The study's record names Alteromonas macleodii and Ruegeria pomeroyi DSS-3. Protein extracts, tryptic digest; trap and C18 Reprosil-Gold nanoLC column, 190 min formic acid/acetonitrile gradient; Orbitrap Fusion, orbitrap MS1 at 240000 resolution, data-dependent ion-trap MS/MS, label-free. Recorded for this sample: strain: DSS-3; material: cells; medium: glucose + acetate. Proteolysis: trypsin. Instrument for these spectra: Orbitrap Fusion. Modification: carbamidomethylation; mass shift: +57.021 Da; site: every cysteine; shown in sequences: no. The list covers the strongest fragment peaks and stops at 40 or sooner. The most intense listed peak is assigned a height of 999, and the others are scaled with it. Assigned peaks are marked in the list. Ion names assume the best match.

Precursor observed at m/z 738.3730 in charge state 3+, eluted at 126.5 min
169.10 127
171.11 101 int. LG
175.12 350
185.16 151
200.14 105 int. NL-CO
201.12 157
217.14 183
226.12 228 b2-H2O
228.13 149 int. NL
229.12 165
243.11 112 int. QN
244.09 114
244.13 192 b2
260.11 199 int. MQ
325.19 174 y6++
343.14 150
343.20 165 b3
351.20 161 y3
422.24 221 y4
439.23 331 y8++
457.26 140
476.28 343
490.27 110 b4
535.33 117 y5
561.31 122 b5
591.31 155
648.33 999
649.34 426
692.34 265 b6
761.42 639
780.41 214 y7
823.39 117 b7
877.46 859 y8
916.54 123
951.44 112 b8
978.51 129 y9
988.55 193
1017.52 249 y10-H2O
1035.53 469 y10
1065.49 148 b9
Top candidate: DKVFAMMQNLGTPMNLAGFK (0.70); or DKVFAMMQNLGTPMNIAGFK (0.20)
I/L variants: identical fragment masses.